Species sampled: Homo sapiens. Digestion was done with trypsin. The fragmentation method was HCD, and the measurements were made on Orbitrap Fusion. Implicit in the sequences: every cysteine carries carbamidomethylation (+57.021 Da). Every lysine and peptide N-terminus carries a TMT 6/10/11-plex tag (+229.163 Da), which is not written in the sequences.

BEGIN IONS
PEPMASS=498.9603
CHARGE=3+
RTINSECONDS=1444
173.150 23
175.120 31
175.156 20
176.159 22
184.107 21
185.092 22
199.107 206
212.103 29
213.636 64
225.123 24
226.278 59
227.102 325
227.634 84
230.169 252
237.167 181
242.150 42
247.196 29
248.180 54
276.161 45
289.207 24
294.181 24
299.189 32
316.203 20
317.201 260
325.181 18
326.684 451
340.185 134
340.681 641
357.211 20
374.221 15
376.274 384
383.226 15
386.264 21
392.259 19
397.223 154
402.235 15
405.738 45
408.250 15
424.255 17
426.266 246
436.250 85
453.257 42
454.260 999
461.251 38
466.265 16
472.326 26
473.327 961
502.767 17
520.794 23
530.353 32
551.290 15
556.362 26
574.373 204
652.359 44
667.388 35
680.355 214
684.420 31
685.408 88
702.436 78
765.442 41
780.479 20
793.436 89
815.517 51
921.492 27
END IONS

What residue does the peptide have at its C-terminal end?
Lysine, written K.

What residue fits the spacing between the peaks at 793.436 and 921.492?
With a residue mass of 128.059, glutamine (Q) matches the gap of 128.056.

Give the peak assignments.
y1 +K at 376.274, y2 +P at 473.327, y2++ at 237.167, y3 +T at 574.373, y4 +Q at 702.436, y5 +L at 815.517, b1 +S at 317.201, b2 +H at 454.260, b2++ at 227.634, b3++ +P at 276.161, b4 +E at 680.355, b4++ at 340.681, b5 +L at 793.436, b5++ at 397.223, b6 +Q at 921.492, b6++ at 461.251, y3-H2O at 556.362, y4-H2O at 684.420, y4-NH3 at 685.408, b2-H2O at 436.250, b7-H2O++ at 502.767, a1 at 289.207, a2 at 426.266, a4 at 652.359, a5 at 765.442, TP internal at 199.107, PE internal at 227.102, LQ internal at 242.150, PEL internal at 340.185, whole tag at 230.169

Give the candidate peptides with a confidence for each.
  SHPELQTPK, probability 99%

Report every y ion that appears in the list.
y1, y2, y3, y4 and y5.

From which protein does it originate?
Trans-Golgi network integral membrane protein 2 (TGOLN2, O43493), residues 126 to 134.

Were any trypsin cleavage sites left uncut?
Count: 0.